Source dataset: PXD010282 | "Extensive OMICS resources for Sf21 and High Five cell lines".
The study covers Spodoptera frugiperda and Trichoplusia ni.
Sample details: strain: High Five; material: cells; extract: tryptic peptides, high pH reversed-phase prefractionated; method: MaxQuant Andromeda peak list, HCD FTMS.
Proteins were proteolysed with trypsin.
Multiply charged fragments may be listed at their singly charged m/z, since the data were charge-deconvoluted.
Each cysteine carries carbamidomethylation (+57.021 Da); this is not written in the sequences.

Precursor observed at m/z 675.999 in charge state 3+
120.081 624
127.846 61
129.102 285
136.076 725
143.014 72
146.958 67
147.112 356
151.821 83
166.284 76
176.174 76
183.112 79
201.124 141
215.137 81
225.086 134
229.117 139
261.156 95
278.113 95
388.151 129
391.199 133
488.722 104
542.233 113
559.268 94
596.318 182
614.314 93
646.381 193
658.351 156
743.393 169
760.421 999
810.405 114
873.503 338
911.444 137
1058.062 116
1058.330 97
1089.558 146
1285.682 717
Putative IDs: {"EVLNCSSFSEINSADLLK": "90%"}
Modified residues: only the fixed ones
Elemental formula: C86H140N22O32S
Theoretical neutral mass: 2024.9725 Da
Intensity explained: 47%
Protein: Uncharacterized protein LOC113494602 (LOC113494602, A0A7E5VKU7)
Location: 323-340
Precursor neutral mass: 2024.975 Da
Order not fixed by the main ion series: E1-V2, L3-F8, S9-E10, S13-L17
Annotated peaks: 147.11 -> y_1 | 646.38 -> y_6 | 760.42 -> y_7 | 873.50 -> y_8 | 1089.56 -> y_10 | 229.12 -> b_2 | 129.10 -> y_1-H2O | 743.39 -> y_7-NH3 | 201.12 -> a_2 | 120.08 -> imm. F